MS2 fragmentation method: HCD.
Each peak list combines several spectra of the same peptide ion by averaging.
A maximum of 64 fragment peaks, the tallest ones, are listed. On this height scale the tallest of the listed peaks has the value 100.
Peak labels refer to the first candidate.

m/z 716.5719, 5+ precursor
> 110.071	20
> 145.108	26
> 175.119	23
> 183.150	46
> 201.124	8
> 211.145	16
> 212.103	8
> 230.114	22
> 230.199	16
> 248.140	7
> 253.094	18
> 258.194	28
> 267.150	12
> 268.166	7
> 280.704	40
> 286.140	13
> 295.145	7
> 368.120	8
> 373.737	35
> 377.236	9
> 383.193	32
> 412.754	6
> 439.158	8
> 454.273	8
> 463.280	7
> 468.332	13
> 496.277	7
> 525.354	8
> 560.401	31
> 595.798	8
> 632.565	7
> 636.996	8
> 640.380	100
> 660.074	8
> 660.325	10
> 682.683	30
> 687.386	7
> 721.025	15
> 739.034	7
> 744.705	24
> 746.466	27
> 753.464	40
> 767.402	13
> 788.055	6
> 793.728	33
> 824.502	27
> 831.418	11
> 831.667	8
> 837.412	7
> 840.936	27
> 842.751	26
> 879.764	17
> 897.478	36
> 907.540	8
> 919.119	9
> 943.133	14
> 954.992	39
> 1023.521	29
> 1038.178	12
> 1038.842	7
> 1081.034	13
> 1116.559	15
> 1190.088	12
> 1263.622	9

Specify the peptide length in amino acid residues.
29 residues long.

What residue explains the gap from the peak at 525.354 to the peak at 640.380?
Gap of 115.026 observed, consistent with residue mass 115.027 for aspartate (D).

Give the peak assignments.
175.119 y1 +R, 560.401 y3 +LK[iTRAQ4plex], 280.704 y3²⁺, 746.466 y5 +AD, 373.737 y5²⁺, 687.386 y11²⁺, 767.402 y12²⁺ +C[Carbamidomethyl], 840.936 y13²⁺ +F, 897.478 y14²⁺ +I, 954.992 y15²⁺ +D, 636.996 y15³⁺, 682.683 y16³⁺ +H, 1081.034 y17²⁺ +D, 721.025 y17³⁺, 1116.559 y18²⁺ +A, 744.705 y18³⁺, 1190.088 y19²⁺ +F, 793.728 y19³⁺, 1263.622 y20²⁺ +F, 842.751 y20³⁺, 919.119 y22³⁺ +TQ, 258.194 b1 +[iTRAQ4plex]-L, 468.332 b3 +PI, 525.354 b4 +G, 640.380 b5 +D, 753.464 b6 +I, 824.502 b7 +A, 1023.521 b17²⁺, 907.540 b8-H2O, 230.199 a1, 183.150 int(PI-CO), 211.145 int(PI), 212.103 int(TQ-H2O), 230.114 int(TQ), 253.094 int(DH), 267.150 int(FF-CO), 268.166 int(PIG), 286.140 int(IGD), 295.145 int(FF), 368.120 int(DHD), 383.193 int(PIGD), 439.158 int(ADHD), 496.277 int(PIGDI), 110.071 Imm-H, 145.108 whole tag

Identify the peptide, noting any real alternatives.
1) [iTRAQ4plex]-LPIGDIATQFFADHDIFC[Carbamidomethyl]AGRVEDADLK[iTRAQ4plex]R: confident, 99%

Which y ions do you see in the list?
y1, y3, y5, y11, y12, y13, y14, y15, y16, y17, y18, y19, y20 and y22.

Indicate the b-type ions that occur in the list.
b1, b3, b4, b5, b6, b7 and b17.